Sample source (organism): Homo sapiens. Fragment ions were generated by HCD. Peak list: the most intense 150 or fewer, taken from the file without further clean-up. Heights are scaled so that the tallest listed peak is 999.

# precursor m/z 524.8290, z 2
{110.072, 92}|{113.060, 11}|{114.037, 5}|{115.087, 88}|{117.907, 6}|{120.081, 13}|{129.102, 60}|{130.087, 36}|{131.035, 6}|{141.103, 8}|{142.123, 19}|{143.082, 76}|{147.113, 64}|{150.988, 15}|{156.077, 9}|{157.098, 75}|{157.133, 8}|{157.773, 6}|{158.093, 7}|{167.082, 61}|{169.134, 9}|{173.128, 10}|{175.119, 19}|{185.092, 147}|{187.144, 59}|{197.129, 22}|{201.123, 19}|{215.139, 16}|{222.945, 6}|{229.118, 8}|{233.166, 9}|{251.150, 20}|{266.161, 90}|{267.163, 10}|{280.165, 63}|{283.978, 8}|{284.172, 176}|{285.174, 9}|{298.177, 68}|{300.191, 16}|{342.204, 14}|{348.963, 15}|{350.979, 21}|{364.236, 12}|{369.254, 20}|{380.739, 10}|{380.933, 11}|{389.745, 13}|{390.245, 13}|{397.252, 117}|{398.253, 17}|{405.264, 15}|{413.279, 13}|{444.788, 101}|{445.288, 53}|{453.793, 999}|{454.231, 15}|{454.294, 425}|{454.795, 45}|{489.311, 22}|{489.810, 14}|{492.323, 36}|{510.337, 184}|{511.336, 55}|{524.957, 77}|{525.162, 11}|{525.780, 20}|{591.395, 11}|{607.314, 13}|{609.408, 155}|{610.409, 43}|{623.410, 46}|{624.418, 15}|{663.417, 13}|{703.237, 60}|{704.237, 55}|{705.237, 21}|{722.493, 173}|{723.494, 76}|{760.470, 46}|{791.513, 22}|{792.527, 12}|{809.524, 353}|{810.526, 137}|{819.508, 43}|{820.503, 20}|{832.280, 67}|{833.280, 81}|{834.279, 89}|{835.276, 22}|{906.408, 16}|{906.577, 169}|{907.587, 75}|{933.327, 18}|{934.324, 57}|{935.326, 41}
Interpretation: AAPSLVLIHK, probability 99%
Modified residues: none; Error: -0.6 ppm; Intensity explained: 79%; Bonds covered: 9 of 9; Order taken from the database: none
Matched peaks: 110.072 = imm H; 115.087 = a2; 129.102 = y1-18; 130.087 = y1-17; 143.082 = b2; 147.113 = y1; 157.098 = internal PS-28; 167.082 = internal PS-18; 173.128 = internal SL-28; 185.092 = internal PS; 201.123 = internal SL; 251.150 = internal IH; 266.161 = y2-18; 267.163 = y2-18 isotope; 280.165 = internal PSL-18; 284.172 = y2; 285.174 = y2 isotope; 298.177 = internal PSL; 300.191 = internal SLV; 364.236 = internal LIH; 397.252 = y3; 398.253 = y3 isotope; 405.264 = y7^2+; 413.279 = internal SLVL; 444.788 = y8-18^2+; 445.288 = y8-18^2+ isotope; 453.793 = y8^2+; 454.294 = y8^2+ isotope; 454.795 = y8^2+ 2nd isotope; 489.311 = y9^2+; 489.810 = y9^2+ isotope; 510.337 = y4; 511.336 = y4 isotope; 609.408 = y5; 610.409 = y5 isotope; 623.410 = internal PSLVLI; 624.418 = internal PSLVLI isotope; 722.493 = y6; 723.494 = y6 isotope; 791.513 = y7-18; 809.524 = y7; 810.526 = y7 isotope; 906.577 = y8; 907.587 = y8 isotope